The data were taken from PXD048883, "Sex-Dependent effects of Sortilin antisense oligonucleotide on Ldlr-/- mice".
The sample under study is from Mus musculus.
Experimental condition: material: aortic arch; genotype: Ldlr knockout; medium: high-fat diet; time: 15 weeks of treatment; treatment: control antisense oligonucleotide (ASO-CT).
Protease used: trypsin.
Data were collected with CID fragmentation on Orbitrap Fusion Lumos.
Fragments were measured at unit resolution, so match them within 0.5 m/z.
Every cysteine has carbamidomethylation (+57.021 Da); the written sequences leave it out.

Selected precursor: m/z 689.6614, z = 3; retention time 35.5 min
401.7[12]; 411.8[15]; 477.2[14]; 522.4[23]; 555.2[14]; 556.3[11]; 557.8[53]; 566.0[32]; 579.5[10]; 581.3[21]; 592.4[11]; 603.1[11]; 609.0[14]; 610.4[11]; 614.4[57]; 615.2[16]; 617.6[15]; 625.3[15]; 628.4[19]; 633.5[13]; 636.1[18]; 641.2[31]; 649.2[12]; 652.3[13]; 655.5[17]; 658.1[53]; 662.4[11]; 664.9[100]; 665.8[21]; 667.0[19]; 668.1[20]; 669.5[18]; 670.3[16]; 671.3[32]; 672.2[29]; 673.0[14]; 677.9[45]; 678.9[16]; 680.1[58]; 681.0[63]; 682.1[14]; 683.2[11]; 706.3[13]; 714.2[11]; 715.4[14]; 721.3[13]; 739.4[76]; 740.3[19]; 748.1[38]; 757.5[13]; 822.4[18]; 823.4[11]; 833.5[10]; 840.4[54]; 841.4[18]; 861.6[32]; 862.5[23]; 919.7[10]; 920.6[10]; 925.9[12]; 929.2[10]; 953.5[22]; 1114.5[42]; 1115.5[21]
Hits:
1) GAAQGGLDTSNAALTGTM[Oxidation]DTAK: fairly confident, 90%
Modified residues: oxidation on M18; Monoisotopic mass: 2065.9586 Da; Error: +1.8 ppm; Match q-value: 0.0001; From protein: Perilipin-4 (Plin4, O88492); Location: 1005-1026; Taxon: Mus musculus; Precursor neutral mass: 2065.962 Da; Order not shown by the fragments: G1-L7, D8-A12, G16-T17, M18-K22
Fragment matches:
b15 2+	664.9
y7	739.4
b14 2+	614.4
y8	840.4
b13 2+	557.8
b13	1114.5
b12 2+	522.4
y9	953.5
y5	581.3
b13 M+1	1115.5
y7 M+1	740.3
y8-H2O	822.4
b7	555.2
y7-H2O	721.3
b8-H2O	652.3